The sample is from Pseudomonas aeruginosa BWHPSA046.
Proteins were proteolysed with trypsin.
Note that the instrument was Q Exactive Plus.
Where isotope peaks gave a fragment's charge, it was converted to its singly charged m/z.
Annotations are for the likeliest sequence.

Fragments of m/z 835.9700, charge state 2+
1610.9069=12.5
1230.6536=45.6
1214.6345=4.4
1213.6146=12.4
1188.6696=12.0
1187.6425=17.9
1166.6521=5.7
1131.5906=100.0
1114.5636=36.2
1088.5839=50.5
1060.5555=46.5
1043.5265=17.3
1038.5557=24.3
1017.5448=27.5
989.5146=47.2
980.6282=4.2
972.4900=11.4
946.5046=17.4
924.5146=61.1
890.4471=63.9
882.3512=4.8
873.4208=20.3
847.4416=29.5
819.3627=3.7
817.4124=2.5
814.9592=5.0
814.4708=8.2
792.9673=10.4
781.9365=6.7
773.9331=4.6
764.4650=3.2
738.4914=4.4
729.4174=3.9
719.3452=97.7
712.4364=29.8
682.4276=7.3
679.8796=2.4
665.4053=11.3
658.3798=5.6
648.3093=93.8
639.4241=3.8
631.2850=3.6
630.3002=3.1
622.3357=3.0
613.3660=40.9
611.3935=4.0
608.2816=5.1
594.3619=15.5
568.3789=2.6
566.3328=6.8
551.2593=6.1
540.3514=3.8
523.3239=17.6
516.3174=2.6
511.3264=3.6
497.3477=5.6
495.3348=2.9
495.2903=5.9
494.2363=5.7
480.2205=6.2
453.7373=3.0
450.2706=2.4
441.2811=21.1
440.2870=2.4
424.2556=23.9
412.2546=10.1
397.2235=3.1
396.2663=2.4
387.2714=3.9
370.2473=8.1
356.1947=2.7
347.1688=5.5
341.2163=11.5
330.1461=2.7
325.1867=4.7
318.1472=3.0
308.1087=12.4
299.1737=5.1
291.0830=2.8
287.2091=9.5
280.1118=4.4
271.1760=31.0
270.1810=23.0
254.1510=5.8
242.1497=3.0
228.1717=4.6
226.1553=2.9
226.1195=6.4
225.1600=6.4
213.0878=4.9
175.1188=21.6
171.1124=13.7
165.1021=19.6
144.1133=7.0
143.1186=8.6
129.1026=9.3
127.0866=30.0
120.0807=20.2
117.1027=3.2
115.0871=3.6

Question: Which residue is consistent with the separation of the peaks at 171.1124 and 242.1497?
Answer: The observed gap, 71.0373, agrees with the residue mass of alanine (A), 71.0371.

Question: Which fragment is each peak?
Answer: {"175.1188": "y1", "1060.5555": "y8", "1230.6536": "y10", "171.1124": "b2", "242.1497": "b3", "370.2473": "b4", "441.2811": "b5", "1043.5265": "y8-NH3", "424.2556": "b5-NH3", "594.3619": "b7-NH3", "143.1186": "a2"}

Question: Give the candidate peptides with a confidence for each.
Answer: AVAKALGLKC(cam)VEQQR
Certainty: 95%

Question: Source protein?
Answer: DNA topoisomerase (DT376_26515, A0A367M3G2), residues 316 to 330 (shared; other genes: 1).

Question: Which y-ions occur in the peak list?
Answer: y1, y8 and y10.

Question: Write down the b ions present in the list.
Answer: b2, b3, b4 and b5.